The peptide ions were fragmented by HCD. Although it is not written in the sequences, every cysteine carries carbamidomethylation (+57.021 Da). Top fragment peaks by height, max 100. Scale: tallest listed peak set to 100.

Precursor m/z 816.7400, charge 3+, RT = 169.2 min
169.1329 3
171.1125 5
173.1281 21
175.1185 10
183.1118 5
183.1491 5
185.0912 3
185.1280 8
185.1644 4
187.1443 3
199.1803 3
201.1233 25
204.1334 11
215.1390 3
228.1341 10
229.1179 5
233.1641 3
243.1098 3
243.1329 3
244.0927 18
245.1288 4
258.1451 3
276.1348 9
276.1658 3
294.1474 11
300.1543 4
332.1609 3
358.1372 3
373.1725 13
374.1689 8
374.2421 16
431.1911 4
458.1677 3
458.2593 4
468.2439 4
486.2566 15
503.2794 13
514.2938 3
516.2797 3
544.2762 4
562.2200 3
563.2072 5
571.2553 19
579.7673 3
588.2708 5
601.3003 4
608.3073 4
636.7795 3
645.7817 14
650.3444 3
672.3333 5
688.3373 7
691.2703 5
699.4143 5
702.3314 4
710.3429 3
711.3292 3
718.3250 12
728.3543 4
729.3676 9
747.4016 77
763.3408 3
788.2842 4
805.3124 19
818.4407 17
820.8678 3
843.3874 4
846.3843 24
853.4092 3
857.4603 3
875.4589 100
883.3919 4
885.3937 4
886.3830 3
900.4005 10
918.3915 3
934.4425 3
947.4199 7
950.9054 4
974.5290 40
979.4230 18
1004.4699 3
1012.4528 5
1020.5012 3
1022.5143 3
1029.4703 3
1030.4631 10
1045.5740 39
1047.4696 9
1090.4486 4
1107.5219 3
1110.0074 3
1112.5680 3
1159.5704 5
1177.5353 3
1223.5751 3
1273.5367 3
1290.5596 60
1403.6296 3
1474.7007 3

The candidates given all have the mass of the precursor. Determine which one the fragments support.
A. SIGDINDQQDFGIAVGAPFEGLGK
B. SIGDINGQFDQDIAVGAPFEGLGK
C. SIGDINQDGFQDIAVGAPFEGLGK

Candidate C.

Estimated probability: 99%
Explained peaks: 171.1125 internal-IG, 173.1281 a2, 183.1118 b2-H2O, 185.1280 internal-IA, 201.1233 b2, 204.1334 y2, 228.1341 internal-IN, 229.1179 internal-DI, 243.1098 internal-NQ, 244.0927 internal-QD, 245.1288 internal-PF, 258.1451 b3, 276.1348 internal-FQ, 300.1543 internal-DIA, 358.1372 internal-NQD, 373.1725 b4, 374.1689 internal-PFE, 374.2421 y4, 431.1911 internal-PFEG, 458.2593 a5, 468.2439 b5-H2O, 486.2566 b5, 503.2794 y5, 544.2762 internal-PFEGL, 601.3003 internal-PFEGLG, 650.3444 y6, 710.3429 b7-H2O, 711.3292 b7-NH3, 728.3543 b7, 747.4016 y7, 818.4407 y8, 843.3874 b8, 857.4603 y9-H2O, 875.4589 y9, 883.3919 b9-NH3, 900.4005 b9, 974.5290 y10, 1029.4703 b10-H2O, 1030.4631 b10-NH3, 1045.5740 y11, 1047.4696 b10, 1273.5367 b12-NH3, 1290.5596 b12, 1403.6296 b13, 1474.7007 b14